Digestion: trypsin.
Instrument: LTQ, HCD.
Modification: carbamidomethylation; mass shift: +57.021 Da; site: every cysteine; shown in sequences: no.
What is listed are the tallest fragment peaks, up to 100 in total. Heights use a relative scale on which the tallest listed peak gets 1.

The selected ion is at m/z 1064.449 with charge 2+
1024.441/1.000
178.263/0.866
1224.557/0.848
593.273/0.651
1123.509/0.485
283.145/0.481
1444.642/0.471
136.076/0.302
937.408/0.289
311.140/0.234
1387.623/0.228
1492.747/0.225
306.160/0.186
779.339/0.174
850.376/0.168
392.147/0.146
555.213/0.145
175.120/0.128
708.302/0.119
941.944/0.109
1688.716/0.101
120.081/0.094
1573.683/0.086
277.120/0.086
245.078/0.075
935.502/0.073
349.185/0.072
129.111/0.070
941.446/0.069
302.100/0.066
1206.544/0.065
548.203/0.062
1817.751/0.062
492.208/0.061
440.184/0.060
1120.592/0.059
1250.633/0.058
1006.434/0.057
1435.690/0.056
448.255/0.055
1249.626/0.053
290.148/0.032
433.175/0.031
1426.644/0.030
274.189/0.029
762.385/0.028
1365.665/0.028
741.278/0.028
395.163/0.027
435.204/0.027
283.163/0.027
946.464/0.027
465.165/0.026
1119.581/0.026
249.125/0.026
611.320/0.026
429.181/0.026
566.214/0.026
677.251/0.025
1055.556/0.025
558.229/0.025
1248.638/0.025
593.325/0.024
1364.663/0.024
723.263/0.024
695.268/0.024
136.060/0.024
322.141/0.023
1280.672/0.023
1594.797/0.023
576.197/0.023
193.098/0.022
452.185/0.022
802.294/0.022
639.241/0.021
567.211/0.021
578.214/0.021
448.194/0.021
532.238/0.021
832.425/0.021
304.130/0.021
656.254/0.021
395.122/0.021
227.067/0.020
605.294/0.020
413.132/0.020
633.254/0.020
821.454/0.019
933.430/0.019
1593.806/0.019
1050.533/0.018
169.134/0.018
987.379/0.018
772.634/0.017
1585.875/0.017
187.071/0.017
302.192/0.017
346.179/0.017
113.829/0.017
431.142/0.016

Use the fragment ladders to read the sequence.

The uncharged mass of the precursor at m/z 1064.449 (2+) is 2126.883 Da.

Stepping through the y ions from the C-terminus, beginning from water plus a proton (19.018):
y1 175.120: +156.102 = R
y2 306.160: +131.040 = M
y3 435.204: +129.044 = E
y5 593.273: +158.069 = maybe A + S, or G + T; order not shown
y6 708.302: +115.029 = D
y7 779.339: +71.037 = A
y8 850.376: +71.037 = A
y9 937.408: +87.032 = S
y10 1024.441: +87.033 = S
y11 1123.509: +99.068 = V
y12 1224.557: +101.048 = T
y13 1387.623: +163.066 = Y
y14 1444.642: +57.019 = G
y15 1573.683: +129.041 = E
y16 1688.716: +115.033 = D
y17 1817.751: +129.035 = E
MH+ minus the last y ion: 310.14 = maybe F + Y; order not shown

b series, N-terminal end first, starting from the mass of a proton (1.007):
b2 311.140: +310.133 = maybe F + Y; order not shown
b3 440.184: +129.044 = E
b4 555.213: +115.029 = D
b? 741.278: +186.065 = maybe W, or A + D, or E + G; order not shown

These steps get as far as <gap 310.133>EDEGYTVSSAAD<gap 158.069>EMR, leaving the gaps open.

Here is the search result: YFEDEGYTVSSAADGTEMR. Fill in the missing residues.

310.133 Da is YF, whose residues add up to 310.132.
158.069 Da is GT, whose residues add up to 158.069.
Calculated mass 2126.874 Da; observed 2126.883 Da.

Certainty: 99%
Assigned peaks: 175.120 [y1], 306.160 [y2], 435.204 [y3], 593.273 [y5], 708.302 [y6], 779.339 [y7], 850.376 [y8], 937.408 [y9], 1024.441 [y10], 1123.509 [y11], 1224.557 [y12], 1387.623 [y13], 1444.642 [y14], 1573.683 [y15], 1688.716 [y16], 1817.751 [y17], 311.140 [b2], 440.184 [b3], 555.213 [b4], 741.278 [b6], 1006.434 [y10-H2O], 1206.544 [y12-H2O], 1426.644 [y14-H2O], 723.263 [b6-H2O], 987.379 [b8-H2O], 283.145 [a2], 187.071 [internal-EG], 227.067 [internal-ED-H2O], 245.078 [internal-ED], 249.125 [internal-FE-CO], 277.120 [internal-FE], 302.100 [internal-DEG], 304.130 [internal-GYT-H2O], 322.141 [internal-GYT], 392.147 [internal-FED], 431.142 [internal-EDEG], 465.165 [internal-DEGY], 120.081 [imm F], 136.076 [imm Y]